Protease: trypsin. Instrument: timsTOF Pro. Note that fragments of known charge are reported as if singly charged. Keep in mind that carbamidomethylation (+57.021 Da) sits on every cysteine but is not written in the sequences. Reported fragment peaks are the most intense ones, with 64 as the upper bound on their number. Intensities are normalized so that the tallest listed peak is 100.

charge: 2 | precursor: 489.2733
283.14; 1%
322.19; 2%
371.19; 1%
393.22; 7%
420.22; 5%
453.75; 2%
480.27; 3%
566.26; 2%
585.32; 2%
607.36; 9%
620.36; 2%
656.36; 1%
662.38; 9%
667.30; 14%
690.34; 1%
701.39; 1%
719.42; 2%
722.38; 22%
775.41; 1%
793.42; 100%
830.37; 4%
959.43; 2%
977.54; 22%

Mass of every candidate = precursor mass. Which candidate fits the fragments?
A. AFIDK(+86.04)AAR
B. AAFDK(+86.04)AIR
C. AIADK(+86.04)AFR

Select C (AIADK(+86.04)AFR). How many b and y ions match? 1 for A, 2 for B and 9 for C.

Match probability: 0.90
Labelled peaks: y6 793.42 | precursor 977.54 | y5 722.38 | y4 607.36 | y3 393.22 | precursor-18(2+) 480.27 | b5 585.32 | y7(2+) 453.75 | y2 322.19 | b6 656.36 | y6-18 775.41 | b4 371.19